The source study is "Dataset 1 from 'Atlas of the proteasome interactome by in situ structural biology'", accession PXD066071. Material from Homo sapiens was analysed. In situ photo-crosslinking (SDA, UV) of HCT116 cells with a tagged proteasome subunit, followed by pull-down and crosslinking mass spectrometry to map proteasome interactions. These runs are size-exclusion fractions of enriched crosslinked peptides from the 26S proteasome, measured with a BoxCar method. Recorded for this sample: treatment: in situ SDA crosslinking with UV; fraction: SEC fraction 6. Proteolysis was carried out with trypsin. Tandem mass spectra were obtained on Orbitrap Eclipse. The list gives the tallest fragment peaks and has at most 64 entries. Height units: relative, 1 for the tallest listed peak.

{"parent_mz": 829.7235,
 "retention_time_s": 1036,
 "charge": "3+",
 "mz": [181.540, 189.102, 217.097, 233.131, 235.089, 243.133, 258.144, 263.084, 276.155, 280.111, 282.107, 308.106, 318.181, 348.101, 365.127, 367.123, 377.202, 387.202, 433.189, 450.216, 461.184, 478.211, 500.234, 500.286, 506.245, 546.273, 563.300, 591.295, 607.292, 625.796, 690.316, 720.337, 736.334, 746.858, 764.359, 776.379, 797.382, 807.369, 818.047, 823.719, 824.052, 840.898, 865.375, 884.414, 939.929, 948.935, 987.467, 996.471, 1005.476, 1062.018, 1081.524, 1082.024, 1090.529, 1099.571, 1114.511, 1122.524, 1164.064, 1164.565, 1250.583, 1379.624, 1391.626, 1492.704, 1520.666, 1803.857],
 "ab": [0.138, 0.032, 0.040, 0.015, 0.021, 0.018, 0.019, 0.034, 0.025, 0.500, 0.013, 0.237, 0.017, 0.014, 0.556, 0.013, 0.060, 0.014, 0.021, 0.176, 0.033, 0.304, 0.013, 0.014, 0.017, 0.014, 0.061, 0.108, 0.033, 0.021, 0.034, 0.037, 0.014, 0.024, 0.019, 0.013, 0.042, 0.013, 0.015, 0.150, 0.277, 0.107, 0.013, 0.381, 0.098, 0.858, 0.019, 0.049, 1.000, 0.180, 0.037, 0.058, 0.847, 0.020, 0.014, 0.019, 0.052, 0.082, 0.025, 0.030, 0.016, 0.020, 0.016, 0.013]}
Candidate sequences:
- C[Carbamidomethyl]FGLIESSTLEQTREETETEK [confident]
Modifications: carbamidomethylation on C1; Monoisotopic mass: 2486.1483 Da; Explained intensity: 93%; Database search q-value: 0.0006; Taxon: Homo sapiens
Ion assignments:
276.155	y2
377.202	y3
189.102	y3 2+
506.245	y4
607.292	y5
736.334	y6
865.375	y7
433.189	y7 2+
1122.524	y9
1250.583	y10
625.796	y10 2+
1379.624	y11
690.316	y11 2+
1492.704	y12
746.858	y12 2+
797.382	y13 2+
840.898	y14 2+
884.414	y15 2+
948.935	y16 2+
1005.476	y17 2+
1062.018	y18 2+
1090.529	y19 2+
1164.064	y20 2+
776.379	y20 3+
308.106	b2
365.127	b3
478.211	b4
591.295	b5
720.337	b6
807.369	b7
258.144	y2-H2O
939.929	y16-H2O 2+
996.471	y17-H2O 2+
1081.524	y19-H2O 2+
1082.024	y19-NH3 2+
280.111	a2
450.216	a4
563.300	a5
823.719	prec-H2O 3+
824.052	prec-NH3 3+
243.133	internal-IE
318.181	internal-FGL
461.184	internal-ETET
1164.565	y20 2+ isotope